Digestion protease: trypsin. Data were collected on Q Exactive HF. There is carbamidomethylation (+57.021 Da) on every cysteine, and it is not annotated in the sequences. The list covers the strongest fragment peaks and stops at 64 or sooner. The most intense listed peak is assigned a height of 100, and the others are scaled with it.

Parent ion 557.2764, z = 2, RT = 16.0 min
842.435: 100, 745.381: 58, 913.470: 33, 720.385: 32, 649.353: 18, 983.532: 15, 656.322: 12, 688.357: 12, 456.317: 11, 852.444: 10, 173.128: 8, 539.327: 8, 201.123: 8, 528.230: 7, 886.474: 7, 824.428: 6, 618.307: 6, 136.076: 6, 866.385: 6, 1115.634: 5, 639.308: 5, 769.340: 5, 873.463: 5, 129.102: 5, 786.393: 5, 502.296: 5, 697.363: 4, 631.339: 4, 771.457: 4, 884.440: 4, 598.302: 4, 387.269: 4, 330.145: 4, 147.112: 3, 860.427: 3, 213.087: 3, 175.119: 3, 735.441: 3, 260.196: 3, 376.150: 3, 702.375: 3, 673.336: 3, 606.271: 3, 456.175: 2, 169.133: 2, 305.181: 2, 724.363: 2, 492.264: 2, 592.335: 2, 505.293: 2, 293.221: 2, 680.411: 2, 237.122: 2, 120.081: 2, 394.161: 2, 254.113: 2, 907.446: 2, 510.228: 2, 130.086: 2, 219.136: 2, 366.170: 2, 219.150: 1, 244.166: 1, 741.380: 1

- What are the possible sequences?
  (ac)-STYAGSSLSAK
Confidence in the match: almost certain, 99%
Other contenders: none in contention

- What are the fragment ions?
  129.102 [y1-H2O] | 130.086 [y1-NH3] | 136.076 [Y immonium] | 147.112 [y1] | 201.123 [y2-NH3] | 213.087 [b2-H2O] | 305.181 [y3] | 366.170 [a3] | 376.150 [b3-H2O] | 394.161 [b3] | 505.293 [y5] | 592.335 [y6] | 631.339 [y7-H2O] | 649.353 [y7] | 702.375 [y8-H2O] | 720.385 [y8]
Probably mixed in: KPDLSDPVLK, 2+, precursor 556.32. Ions: 260.196 [y2] | 456.317 [y4] | 656.322 [b6] | 771.457 [y7] | 852.444 [b8] | 983.532 [y9]